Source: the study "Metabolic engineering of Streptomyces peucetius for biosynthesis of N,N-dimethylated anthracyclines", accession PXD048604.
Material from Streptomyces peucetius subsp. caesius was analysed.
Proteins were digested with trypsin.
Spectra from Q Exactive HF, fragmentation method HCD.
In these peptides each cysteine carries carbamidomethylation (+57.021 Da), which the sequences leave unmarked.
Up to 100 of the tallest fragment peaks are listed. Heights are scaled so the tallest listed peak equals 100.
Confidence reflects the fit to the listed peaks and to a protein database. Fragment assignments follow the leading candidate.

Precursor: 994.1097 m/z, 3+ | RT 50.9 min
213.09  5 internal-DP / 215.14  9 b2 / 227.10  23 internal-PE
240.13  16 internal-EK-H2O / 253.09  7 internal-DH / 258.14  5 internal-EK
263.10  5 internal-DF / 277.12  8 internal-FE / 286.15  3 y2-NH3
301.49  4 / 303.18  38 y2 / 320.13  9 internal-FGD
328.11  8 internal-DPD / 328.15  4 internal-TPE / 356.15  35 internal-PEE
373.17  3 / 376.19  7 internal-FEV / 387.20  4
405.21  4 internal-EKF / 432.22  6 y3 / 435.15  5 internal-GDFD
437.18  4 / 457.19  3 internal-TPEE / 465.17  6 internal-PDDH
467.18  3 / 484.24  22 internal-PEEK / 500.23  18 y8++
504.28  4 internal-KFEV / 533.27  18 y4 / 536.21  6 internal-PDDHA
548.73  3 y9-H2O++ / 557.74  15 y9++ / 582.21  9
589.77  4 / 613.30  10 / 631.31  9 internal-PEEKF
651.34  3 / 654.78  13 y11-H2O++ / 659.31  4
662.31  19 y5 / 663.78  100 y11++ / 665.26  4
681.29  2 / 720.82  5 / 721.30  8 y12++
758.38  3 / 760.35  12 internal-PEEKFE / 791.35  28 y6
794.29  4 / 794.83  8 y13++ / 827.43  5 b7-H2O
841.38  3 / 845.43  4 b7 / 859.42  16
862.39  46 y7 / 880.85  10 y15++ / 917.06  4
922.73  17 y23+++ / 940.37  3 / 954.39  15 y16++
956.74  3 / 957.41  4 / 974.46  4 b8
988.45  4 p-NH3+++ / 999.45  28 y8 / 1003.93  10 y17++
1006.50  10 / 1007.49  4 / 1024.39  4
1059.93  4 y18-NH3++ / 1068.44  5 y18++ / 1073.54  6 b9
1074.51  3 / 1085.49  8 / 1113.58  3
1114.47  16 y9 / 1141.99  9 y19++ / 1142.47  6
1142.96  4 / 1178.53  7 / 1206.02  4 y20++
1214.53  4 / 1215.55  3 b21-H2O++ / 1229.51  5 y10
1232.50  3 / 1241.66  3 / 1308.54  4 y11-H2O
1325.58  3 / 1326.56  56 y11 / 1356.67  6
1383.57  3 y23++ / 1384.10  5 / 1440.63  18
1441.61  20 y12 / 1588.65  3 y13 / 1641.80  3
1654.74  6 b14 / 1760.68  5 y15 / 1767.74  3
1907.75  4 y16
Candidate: LTPEEKFEVFGDFDPDDHAEETEQR
Chance of being right: 0.99
Mods: none; Observed mass: 2979.307 Da; Termini: one end was not made by the enzyme; Residues whose order the peaks leave open: L1-T2, P3-E5, G11-D12, Q24-R25